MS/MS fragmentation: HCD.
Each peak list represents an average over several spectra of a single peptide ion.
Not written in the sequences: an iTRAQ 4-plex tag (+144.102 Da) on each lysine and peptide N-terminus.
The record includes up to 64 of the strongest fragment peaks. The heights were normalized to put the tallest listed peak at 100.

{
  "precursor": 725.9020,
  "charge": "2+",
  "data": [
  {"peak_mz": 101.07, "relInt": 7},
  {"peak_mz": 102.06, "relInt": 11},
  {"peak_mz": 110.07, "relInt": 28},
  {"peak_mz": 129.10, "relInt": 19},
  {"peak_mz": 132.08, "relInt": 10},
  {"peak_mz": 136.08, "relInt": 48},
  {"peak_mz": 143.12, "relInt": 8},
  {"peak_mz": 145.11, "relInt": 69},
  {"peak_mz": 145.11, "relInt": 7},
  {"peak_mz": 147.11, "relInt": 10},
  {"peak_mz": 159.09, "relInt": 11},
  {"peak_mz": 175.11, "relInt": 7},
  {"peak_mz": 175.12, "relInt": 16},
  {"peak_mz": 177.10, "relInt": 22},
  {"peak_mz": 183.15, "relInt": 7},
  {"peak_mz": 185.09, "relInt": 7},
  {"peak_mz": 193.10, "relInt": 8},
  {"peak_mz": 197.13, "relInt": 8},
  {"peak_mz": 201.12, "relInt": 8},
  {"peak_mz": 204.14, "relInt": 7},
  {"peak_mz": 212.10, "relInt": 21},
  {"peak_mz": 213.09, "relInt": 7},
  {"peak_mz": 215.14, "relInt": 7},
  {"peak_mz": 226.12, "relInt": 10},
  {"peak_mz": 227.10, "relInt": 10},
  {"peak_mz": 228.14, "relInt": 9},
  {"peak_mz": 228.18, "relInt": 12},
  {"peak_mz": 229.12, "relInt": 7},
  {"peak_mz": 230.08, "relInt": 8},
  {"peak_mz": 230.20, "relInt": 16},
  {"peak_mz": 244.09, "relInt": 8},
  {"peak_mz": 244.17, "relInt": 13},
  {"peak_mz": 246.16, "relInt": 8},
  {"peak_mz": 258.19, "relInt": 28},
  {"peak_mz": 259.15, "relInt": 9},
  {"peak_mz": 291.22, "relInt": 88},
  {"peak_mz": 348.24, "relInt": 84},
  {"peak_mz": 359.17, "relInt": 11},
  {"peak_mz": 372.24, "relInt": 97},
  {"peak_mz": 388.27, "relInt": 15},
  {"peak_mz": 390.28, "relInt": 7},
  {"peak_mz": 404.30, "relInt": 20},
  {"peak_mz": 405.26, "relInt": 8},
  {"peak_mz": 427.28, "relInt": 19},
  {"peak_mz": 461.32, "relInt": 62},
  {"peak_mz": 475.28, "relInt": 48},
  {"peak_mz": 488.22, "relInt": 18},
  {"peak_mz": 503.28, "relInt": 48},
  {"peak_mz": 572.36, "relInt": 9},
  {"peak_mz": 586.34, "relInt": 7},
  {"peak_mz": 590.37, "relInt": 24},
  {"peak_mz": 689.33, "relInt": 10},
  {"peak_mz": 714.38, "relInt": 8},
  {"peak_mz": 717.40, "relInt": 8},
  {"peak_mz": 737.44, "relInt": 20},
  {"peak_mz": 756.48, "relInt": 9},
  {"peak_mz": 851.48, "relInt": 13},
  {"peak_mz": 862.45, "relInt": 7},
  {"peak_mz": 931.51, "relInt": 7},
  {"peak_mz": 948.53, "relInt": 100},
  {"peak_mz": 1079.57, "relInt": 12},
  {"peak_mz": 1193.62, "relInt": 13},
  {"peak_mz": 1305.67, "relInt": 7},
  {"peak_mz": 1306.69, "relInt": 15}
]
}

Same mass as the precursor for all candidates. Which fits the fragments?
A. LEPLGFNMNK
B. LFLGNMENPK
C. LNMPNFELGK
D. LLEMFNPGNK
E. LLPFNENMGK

The peptide is LNMPNFELGK (C).

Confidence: 99%
Interpreted peaks: 102.06 = E immonium; 145.11 = tag ion; 212.10 = internal PN; 230.20 = a1; 258.19 = b1; 291.22 = y1; 348.24 = y2; 359.17 = internal PNF; 372.24 = b2; 461.32 = y3; 475.28 = a3; 488.22 = internal PNFE; 503.28 = b3; 572.36 = y4-18; 590.37 = y4; 714.38 = b5; 717.40 = p-17^2; 737.44 = y5; 851.48 = y6; 931.51 = y7-17; 948.53 = y7; 1079.57 = y8; 1193.62 = y9